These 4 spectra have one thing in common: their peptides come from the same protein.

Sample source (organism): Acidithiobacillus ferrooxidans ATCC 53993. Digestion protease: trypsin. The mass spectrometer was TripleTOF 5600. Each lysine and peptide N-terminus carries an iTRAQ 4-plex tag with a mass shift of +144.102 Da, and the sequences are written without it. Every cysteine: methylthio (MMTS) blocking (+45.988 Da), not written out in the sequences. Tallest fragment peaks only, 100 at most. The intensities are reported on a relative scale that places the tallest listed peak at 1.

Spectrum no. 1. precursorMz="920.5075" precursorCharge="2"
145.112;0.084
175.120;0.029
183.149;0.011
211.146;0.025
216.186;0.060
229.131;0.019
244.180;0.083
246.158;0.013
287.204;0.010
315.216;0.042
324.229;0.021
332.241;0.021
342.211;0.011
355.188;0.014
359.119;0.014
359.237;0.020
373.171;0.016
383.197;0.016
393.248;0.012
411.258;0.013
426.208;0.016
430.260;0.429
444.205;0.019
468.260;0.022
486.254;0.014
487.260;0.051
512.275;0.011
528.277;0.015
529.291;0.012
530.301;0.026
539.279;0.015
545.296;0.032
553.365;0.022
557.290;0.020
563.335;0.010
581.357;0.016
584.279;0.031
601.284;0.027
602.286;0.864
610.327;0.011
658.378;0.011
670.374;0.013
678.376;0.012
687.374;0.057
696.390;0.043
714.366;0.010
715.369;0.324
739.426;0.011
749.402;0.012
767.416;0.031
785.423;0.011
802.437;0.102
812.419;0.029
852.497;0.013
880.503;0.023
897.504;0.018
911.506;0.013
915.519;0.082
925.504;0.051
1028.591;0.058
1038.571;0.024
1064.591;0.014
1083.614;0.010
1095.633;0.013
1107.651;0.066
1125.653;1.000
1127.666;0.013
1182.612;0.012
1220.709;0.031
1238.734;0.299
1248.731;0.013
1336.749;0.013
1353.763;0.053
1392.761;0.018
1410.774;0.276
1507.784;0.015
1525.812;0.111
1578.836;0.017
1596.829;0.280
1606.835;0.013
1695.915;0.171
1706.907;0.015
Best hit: VADGDIPLLSGLDALAR - 99%
Fragment assignments: 175.120 -> y1; 216.186 -> a1; 229.131 -> y2-NH3; 244.180 -> b1; 246.158 -> y2; 315.216 -> b2; 342.211 -> y3-NH3; 359.119 -> int ADGD; 359.237 -> y3; 373.171 -> int SGLD; 411.258 -> int PLLS; 487.260 -> b4; 528.277 -> y5-NH3; 545.296 -> y5; 563.335 -> y11 2+; 584.279 -> b5-H2O; 602.286 -> b5; 658.378 -> y6; 687.374 -> a6; 715.369 -> b6; 785.423 -> y8-NH3; 802.437 -> y8; 812.419 -> b7; 897.504 -> y9-H2O; 911.506 -> prec-H2O 2+; 915.519 -> y9; 925.504 -> b8; 1028.591 -> y10; 1038.571 -> b9; 1107.651 -> y11-H2O; 1125.653 -> y11; 1220.709 -> y12-H2O; 1238.734 -> y12; 1336.749 -> y13-NH3; 1353.763 -> y13; 1392.761 -> b13-H2O; 1507.784 -> y15-H2O; 1525.812 -> y15; 1578.836 -> y16-H2O; 1596.829 -> y16

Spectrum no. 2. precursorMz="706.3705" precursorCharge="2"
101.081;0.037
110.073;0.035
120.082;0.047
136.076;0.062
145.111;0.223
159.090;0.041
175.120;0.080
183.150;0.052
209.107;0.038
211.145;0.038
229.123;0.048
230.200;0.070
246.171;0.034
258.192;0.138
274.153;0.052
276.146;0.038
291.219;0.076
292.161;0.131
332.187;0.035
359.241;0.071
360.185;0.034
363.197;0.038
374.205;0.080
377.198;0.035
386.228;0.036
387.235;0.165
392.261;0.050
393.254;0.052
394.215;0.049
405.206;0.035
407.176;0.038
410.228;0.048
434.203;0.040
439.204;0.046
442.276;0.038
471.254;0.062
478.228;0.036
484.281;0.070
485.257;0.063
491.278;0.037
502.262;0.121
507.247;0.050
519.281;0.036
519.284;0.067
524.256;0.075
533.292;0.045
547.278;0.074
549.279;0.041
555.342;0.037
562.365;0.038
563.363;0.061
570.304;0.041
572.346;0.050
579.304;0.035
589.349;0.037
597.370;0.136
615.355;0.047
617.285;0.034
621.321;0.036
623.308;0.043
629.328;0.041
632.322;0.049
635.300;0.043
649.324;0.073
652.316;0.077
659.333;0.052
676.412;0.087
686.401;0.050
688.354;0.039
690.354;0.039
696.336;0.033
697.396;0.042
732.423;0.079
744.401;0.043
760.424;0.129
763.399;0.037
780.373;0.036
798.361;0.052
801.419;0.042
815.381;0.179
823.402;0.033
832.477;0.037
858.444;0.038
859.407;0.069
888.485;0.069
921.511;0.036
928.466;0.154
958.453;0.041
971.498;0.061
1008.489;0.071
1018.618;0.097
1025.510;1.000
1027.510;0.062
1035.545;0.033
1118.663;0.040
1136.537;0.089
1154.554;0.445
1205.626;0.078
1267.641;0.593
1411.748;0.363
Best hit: LEPLYQFMAR - 99%
Fragment assignments: 120.082 -> F immonium; 136.076 -> Y immonium; 175.120 -> y1; 229.123 -> y2-NH3; 230.200 -> a1; 258.192 -> b1; 359.241 -> a2; 374.205 -> int PLY; 377.198 -> y3; 387.235 -> b2; 405.206 -> int LYQ; 484.281 -> b3; 502.262 -> int PLYQ; 507.247 -> y4-NH3; 524.256 -> y4; 597.370 -> b4; 635.300 -> y5-NH3; 649.324 -> int PLYQF; 652.316 -> y5; 760.424 -> b5; 798.361 -> y6-NH3; 815.381 -> y6; 888.485 -> b6; 928.466 -> y7; 1008.489 -> y8-NH3; 1025.510 -> y8; 1035.545 -> b7; 1136.537 -> y9-H2O; 1154.554 -> y9

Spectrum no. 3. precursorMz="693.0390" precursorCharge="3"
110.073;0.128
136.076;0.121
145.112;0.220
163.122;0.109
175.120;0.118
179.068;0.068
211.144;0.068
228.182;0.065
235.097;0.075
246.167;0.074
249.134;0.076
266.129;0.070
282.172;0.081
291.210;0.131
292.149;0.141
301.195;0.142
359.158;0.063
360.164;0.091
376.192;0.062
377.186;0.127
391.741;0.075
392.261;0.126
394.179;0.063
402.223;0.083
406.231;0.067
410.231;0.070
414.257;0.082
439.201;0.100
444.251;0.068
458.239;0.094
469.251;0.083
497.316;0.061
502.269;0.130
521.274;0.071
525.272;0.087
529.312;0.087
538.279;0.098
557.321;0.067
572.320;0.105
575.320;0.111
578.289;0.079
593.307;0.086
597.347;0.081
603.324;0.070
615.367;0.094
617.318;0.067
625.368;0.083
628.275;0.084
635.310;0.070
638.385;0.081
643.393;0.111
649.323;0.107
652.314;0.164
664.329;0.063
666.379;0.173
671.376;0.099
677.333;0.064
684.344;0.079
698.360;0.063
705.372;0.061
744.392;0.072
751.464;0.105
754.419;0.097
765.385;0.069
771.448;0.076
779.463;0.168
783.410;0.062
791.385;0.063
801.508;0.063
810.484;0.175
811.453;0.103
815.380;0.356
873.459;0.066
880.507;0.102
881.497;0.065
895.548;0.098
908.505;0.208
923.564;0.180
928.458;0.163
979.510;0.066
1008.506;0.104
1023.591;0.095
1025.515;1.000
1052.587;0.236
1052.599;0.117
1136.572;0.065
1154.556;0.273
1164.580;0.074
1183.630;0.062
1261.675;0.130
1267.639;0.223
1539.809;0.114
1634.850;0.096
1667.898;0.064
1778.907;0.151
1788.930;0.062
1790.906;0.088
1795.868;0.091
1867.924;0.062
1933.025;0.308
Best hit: HQQKLEPLYQFMAR - 99%
Fragment assignments: 110.073 -> H immonium; 136.076 -> Y immonium; 175.120 -> y1; 282.172 -> b1; 360.164 -> y3-NH3; 377.186 -> y3; 410.231 -> b2; 538.279 -> b3; 575.320 -> b7 2+; 652.314 -> y5; 810.484 -> b4; 815.380 -> y6; 923.564 -> b5; 928.458 -> y7; 1008.506 -> y8-NH3; 1025.515 -> y8; 1052.599 -> b6; 1136.572 -> y9-H2O; 1154.556 -> y9; 1267.639 -> y10; 1539.809 -> y11; 1667.898 -> y12; 1778.907 -> y13-NH3

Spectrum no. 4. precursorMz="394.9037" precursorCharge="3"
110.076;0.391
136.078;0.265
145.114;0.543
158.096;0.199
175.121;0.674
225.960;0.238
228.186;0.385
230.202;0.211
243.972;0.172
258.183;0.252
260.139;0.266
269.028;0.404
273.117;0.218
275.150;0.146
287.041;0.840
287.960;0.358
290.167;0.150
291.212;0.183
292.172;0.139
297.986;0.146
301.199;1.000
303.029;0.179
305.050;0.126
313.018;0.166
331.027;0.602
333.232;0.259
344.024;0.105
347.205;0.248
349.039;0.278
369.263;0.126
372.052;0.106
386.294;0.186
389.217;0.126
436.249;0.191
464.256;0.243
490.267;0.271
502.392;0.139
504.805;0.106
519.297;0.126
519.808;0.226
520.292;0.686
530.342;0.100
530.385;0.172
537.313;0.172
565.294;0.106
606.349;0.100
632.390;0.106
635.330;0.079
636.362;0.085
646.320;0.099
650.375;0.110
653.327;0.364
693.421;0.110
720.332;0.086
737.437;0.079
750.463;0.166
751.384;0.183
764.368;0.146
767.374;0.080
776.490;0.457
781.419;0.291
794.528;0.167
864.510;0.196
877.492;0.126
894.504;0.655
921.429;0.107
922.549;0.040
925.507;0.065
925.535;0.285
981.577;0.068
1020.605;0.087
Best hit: LKYTVDR - 99%
Fragment assignments: 136.078 -> Y immonium; 158.096 -> y1-NH3; 175.121 -> y1; 230.202 -> a1; 273.117 -> y2-NH3; 389.217 -> y3; 490.267 -> y4; 502.392 -> a2; 504.805 -> b6 2+; 530.385 -> b2; 635.330 -> y5-H2O; 653.327 -> y5; 776.490 -> b4-H2O; 925.535 -> y6

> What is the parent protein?
Sulfite reductase [NADPH] hemoprotein beta-component (cysI, B5EQW2).

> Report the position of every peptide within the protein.
HQQKLEPLYQFMAR (63-76), LEPLYQFMAR (67-76), LKYTVDR (299-305), VADGDIPLLSGLDALAR (359-375).

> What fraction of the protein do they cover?
38/563 residues (7%).